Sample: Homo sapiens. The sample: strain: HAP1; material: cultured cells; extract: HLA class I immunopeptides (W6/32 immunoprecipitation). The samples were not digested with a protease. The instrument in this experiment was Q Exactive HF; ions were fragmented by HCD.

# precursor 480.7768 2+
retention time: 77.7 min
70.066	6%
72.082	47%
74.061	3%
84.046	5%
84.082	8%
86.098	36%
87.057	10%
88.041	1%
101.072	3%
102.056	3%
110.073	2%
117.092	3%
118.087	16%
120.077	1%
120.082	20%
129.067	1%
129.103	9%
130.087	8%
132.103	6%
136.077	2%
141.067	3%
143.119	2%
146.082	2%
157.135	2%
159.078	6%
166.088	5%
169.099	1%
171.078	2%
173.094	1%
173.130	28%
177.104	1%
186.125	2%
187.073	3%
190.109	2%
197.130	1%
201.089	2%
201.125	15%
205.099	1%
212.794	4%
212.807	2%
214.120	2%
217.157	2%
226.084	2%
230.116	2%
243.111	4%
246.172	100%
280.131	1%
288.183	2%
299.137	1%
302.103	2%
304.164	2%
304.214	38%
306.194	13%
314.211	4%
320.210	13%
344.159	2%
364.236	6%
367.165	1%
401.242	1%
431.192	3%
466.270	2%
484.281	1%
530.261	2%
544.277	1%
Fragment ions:
118.087  y1 +V
217.157  y2 +V
201.125  b2 +SL
314.211  b3 +I
401.242  b4 +S
484.281  b5-H2O
173.130  a2
344.159  internal TQN
431.192  internal STQN
72.082  imm V
74.061  imm T
84.046  imm Q-NH3
86.098  imm L/I
87.057  imm N
101.072  imm Q
Best candidate: SLISTQNVV - 99%
Formula: C41H73N11O15
Error: +10.7 ppm
Explained intensity: 36%
Bond coverage: 5 of 8
From protein: Forkhead box protein O3 (FOXO3, O43524)
Protein's organism: Homo sapiens
Observed mass: 959.539 Da
Residues the ladder does not order: S1-L2, T5-N7